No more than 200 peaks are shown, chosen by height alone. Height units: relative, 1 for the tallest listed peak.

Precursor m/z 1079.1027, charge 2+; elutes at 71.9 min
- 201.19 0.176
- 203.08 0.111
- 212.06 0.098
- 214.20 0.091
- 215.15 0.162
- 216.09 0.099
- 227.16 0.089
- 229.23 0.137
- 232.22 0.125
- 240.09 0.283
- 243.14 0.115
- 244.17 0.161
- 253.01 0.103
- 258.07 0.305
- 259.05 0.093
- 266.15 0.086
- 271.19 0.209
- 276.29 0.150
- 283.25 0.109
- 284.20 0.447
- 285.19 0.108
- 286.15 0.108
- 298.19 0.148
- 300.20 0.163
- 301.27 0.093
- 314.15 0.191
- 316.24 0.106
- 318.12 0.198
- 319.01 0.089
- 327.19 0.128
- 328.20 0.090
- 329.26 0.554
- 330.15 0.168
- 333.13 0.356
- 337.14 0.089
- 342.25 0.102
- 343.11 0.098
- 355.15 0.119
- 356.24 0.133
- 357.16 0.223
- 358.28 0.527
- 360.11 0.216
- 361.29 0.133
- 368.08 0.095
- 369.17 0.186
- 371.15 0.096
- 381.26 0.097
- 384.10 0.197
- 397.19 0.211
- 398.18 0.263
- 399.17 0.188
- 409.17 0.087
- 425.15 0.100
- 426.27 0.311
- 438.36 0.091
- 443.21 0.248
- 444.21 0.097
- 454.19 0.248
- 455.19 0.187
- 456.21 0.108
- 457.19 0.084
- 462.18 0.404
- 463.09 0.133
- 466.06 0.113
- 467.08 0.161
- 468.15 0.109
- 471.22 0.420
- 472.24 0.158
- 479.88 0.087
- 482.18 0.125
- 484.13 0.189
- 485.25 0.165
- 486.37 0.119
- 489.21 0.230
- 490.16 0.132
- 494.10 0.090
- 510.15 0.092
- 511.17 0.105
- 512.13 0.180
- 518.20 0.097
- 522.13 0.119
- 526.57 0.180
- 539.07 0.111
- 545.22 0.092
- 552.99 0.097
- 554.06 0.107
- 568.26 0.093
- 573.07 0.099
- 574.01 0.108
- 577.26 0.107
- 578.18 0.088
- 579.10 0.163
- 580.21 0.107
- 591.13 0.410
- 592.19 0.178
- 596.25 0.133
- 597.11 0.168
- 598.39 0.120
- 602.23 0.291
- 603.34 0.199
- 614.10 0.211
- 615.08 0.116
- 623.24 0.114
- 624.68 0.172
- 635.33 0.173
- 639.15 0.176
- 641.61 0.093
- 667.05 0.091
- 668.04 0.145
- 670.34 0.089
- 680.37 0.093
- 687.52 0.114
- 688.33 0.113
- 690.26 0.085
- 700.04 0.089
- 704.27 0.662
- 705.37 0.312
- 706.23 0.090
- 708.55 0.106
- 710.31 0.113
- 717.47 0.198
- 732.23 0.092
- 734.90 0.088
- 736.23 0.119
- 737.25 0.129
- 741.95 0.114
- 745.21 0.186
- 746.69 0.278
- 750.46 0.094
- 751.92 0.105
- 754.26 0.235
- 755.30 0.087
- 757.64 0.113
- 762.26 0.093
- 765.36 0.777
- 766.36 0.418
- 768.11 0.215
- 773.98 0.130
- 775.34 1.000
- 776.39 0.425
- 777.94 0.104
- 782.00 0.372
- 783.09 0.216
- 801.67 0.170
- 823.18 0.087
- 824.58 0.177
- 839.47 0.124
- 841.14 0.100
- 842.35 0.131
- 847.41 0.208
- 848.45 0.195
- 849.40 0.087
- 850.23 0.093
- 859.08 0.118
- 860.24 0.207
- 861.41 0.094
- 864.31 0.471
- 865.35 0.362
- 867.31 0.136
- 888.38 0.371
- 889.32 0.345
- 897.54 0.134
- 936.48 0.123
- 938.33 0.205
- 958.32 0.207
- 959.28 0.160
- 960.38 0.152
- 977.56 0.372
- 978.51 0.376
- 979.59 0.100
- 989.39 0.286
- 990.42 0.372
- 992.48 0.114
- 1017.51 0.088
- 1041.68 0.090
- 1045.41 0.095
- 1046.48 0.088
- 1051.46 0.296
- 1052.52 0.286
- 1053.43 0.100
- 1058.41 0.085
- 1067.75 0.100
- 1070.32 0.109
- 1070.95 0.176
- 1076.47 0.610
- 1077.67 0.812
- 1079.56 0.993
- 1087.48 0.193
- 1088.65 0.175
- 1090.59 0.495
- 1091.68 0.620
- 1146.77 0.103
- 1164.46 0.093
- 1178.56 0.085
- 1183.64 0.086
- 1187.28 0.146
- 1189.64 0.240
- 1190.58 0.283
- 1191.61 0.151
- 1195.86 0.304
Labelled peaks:
360.11 y3+
489.21 y4+
602.23 y5+
765.36 y6+
864.31 y7+
977.56 y8+
1090.59 y9+
201.19 b2+
258.07 b3+
357.16 b4+
471.22 b5+
568.26 b6+
754.26 b8+
240.09 b3-H2O+
454.19 b5-NH3+
936.48 b10-H2O+
443.21 a5+
839.47 a9+
1070.32 precursor-H2O++
472.24 b5+ isotope
755.30 b8+ isotope
766.36 y6+ isotope
Peptide candidates: {"ISGVNPADISILLVYLEQGR": "99%"}
Modifications: none
Chemical formula: C97H161N25O30
Mass error: +3.1 ppm
Explained intensity: 16%
Source protein: tRNA uridine 5-carboxymethylaminomethyl modification enzyme MnmG (mnmG, P25812)
Organism: Bacillus subtilis
Neutral mass: 2156.191 Da
Residues whose order the peaks leave open: I1-S2, A7-D8, I9-I11, Q18-R20

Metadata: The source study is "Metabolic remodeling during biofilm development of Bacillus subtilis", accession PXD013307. This one is from Bacillus subtilis subsp. subtilis NCIB 3610 = ATCC 6051 = DSM 10. The sample: strain: NCIB 3610; material: pellicle biofilm cells; time: 32 h. The proteins had been digested by trypsin. How were the ions fragmented? By HCD. Fragment masses are of low resolution, good to about 0.5 m/z.